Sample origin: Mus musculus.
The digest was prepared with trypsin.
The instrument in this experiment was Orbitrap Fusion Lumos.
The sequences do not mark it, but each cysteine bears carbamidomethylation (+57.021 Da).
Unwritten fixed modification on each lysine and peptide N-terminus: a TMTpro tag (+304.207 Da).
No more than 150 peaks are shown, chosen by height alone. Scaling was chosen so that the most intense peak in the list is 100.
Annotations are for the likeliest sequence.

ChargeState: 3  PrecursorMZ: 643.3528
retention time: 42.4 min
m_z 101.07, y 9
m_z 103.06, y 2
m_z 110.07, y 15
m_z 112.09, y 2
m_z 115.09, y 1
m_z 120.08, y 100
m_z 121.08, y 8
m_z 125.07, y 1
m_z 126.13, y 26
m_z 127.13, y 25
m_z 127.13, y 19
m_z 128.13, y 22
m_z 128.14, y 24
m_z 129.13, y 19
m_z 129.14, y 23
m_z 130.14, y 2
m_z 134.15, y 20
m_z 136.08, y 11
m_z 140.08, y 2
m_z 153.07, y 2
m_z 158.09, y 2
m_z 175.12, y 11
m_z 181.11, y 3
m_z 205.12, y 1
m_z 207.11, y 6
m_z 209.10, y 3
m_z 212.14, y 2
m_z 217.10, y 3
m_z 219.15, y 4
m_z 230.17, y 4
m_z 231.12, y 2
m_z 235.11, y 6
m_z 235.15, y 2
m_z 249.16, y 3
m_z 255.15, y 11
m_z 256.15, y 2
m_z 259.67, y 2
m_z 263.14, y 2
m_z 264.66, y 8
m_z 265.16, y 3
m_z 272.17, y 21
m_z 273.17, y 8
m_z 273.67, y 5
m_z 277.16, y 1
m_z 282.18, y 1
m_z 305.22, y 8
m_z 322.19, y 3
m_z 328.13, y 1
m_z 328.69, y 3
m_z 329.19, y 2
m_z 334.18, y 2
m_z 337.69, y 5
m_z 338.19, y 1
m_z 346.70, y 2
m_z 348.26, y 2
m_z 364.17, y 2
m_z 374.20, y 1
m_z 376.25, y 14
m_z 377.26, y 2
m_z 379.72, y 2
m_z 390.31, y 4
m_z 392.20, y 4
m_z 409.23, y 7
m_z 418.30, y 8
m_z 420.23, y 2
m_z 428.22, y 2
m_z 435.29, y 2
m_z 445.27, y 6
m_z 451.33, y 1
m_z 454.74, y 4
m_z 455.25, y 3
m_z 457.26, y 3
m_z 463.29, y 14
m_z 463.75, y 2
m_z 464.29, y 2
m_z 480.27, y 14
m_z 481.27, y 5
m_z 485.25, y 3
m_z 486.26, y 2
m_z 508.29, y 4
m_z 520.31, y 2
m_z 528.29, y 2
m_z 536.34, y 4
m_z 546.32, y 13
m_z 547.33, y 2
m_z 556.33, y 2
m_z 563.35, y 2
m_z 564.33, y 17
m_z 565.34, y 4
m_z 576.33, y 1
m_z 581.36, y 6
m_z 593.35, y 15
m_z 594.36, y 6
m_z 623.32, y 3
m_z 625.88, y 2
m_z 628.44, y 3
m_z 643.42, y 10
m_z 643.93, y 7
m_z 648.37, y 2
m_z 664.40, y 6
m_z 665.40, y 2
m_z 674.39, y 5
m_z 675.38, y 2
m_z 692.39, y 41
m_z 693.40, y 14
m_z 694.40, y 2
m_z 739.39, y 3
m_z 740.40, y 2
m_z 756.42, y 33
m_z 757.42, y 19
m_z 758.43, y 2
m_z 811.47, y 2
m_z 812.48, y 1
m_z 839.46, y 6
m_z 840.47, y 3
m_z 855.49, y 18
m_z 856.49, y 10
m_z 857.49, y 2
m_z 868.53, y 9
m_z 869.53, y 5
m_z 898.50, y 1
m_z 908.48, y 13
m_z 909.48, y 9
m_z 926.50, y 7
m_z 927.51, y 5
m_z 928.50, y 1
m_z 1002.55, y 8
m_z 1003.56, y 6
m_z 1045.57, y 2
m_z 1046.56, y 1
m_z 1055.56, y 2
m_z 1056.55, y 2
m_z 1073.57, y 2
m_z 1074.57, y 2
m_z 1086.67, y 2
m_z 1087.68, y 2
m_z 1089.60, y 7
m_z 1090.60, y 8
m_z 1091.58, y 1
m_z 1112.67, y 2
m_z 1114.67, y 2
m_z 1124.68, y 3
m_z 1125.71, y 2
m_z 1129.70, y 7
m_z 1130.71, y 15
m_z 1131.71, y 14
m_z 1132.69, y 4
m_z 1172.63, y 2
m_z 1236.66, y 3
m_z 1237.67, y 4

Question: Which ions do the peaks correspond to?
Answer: imm. F 120.08; b4+ 692.39; y6+ 756.42; reporter 126.13; reporter 127.13; reporter 128.14; reporter 129.14; reporter 128.13; y2+ 272.17; reporter 134.15; reporter 129.13; reporter 127.13; y6+ M+1 757.42; y7+ 855.49; b3+ 564.33; y5+ 593.35; imm. H 110.07; b2+ 463.29; y4+ 480.27; b4+ M+1 693.40; b1+ 376.25; b3-H2O+ 546.32; b6-H2O+ 908.48; y2-NH3+ 255.15; imm. Y 136.08; y1+ 175.12; y7+ M+1 856.49; b6-H2O+ M+1 909.48; imm. Q 101.07; imm. F M+1 121.08; tag ion 305.22; y9+ M+1 1090.60; y8+ 1002.55; y2+ M+1 273.17; b6+ 926.50; y9+ 1089.60; y3+ 409.23; a4+ 664.40; y8+ M+1 1003.56; b2-H2O+ 445.27; y5+ M+1 594.36; b5+ 839.46; y4+ M+1 481.27; b4-H2O+ 674.39; b6+ M+1 927.51; y3-NH3+ 392.20; b3+ M+1 565.34; y10+ M+1 1237.67; a3+ 536.34; y6-NH3+ 739.39; int. AH-CO 181.11; int. YLAH 485.25; y10+ 1236.66; int. AH 209.10; int. YL-CO 249.16; int. LAH 322.19; b3-H2O+ M+1 547.33; y6-NH3+ M+1 740.40; y6+ M+2 758.43; y1-NH3+ 158.09; a5+ 811.47; b7-H2O+ 1055.56; a2+ 435.29; b7+ 1073.57; a7+ 1045.57; a4+ M+1 665.40; b4+ M+2 694.40; int. VY 263.14; imm. R-NH3 112.09; int. VY-CO 235.15; b1+ M+1 377.26; int. YLAH M+1 486.26; reporter 130.14; int. SFV 334.18; y7+ M+2 857.49; a1+ 348.26; b8+ 1172.63; y2-NH3+ M+1 256.15; b7+ M+1 1074.57; y5-NH3+ 576.33; int. YL 277.16; a5+ M+1 812.48; a6+ 898.50; y3++ 205.12

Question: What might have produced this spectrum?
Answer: ASTQFSFVYLAHPR (99%)

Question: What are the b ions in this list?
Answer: b1, b2, b3, b4, b5, b6, b7 and b8.